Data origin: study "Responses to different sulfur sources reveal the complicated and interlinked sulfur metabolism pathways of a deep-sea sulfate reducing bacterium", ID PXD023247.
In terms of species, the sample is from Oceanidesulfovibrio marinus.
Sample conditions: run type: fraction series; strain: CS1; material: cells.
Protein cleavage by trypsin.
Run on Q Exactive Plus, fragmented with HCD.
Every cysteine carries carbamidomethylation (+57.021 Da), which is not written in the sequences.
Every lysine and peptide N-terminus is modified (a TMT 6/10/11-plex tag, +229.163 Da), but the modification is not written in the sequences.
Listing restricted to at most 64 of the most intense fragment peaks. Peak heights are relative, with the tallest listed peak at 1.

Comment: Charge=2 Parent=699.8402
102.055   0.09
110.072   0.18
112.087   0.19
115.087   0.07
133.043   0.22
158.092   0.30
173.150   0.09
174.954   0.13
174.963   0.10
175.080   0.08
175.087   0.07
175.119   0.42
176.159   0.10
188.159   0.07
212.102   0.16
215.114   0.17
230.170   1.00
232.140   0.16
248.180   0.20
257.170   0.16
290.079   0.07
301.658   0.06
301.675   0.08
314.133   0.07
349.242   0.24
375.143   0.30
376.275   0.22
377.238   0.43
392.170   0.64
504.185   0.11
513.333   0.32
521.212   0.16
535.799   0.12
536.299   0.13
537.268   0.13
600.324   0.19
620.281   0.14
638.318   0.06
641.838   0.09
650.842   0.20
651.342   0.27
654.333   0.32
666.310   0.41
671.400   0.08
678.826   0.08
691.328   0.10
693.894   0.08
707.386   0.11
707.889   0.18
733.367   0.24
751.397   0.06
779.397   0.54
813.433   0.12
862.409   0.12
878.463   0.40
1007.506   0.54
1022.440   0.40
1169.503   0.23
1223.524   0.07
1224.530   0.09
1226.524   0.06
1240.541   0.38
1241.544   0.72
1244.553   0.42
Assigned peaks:
mz,ion
175.119,y1
232.140,y2
392.170,y3
521.212,y4
620.281,y5
733.367,y6
862.409,y7
1022.440,y8
377.238,b1
537.268,b2
666.310,b3
779.397,b4
878.463,b5
1007.506,b6
158.092,y1-NH3
215.114,y2-NH3
375.143,y3-NH3
504.185,y4-NH3
349.242,a1
638.318,a3
751.397,a4
691.328,p-NH3++
290.079,internal CE
102.055,imm(E)
112.087,imm(R-NH3)
133.043,imm(C(cam))
230.170,intact tag
Peptide matches: {"FCELVECGR": "secure"}
Molecular formula: C56[13C]4H96N15[15N]O18S2; Calculated mass: 1397.6634 Da; Mass error: +1.7 ppm; Explained intensity: 56%; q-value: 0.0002; Measured neutral mass: 1397.666 Da; Residues the ladder does not order: none